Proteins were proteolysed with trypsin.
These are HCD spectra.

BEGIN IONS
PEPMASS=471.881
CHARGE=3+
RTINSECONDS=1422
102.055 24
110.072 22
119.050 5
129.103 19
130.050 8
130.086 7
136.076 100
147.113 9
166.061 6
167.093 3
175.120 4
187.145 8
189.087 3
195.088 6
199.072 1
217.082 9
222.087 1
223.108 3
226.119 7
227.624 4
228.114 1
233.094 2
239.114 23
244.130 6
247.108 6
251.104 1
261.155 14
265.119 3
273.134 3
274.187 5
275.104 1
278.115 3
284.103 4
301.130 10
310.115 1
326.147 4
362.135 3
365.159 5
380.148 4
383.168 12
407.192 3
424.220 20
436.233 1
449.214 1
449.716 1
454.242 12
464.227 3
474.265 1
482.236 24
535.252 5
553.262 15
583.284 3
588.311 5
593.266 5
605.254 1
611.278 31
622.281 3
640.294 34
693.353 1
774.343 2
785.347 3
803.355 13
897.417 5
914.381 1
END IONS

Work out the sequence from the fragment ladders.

The precursor is at m/z 471.881, its charge is 3+, and its neutral mass is 1412.621 Da.

y ladder (C-terminus first), start = water + proton (19.018):
y1 147.113: +128.095 = K
y2 261.155: +114.042 = N
y3 424.220: +163.065 = Y
y4 553.262: +129.042 = E
y5 640.294: +87.032 = S
y6 803.355: +163.061 = Y
Final y -> MH+: 610.27 = residues not identified by this step

The b ions, taken from the N-terminus, build up from a proton (1.007):
b2 239.114: +238.107 = a gap consistent with H + T
b3 326.147: +87.033 = S
b4 383.168: +57.021 = G
b5 482.236: +99.068 = V
b6 611.278: +129.042 = E
b7 774.343: +163.065 = Y

So far the sequence reads <238.107>SGVEYSEYNK, with masses in place of the unread parts.

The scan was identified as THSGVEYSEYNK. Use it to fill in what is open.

TH weighs 238.107, for the gap of 238.107.
Its calculated mass is 1412.621 Da, and the precursor gives 1412.621.

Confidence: very strong, 99%
Labelled peaks: 147.113 (y1), 261.155 (y2), 424.220 (y3), 553.262 (y4), 640.294 (y5), 803.355 (y6), 239.114 (b2), 326.147 (b3), 383.168 (b4), 482.236 (b5), 611.278 (b6), 774.343 (b7), 129.103 (y1-H2O), 130.086 (y1-NH3), 244.130 (y2-NH3), 407.192 (y3-NH3), 535.252 (y4-H2O), 622.281 (y5-H2O), 785.347 (y6-H2O), 365.159 (b4-H2O), 464.227 (b5-H2O), 593.266 (b6-H2O), 454.242 (a5), 583.284 (a6), 189.087 (int(SE-CO)), 199.072 (int(SE-H2O)), 217.082 (int(SE)), 223.108 (int(YS-CO)), 233.094 (int(YS-H2O)), 251.104 (int(YS)), 278.115 (int(YN)), 362.135 (int(EYS-H2O)), 380.148 (int(EYS)), 102.055 (Imm-E), 110.072 (Imm-H), 136.076 (Imm-Y)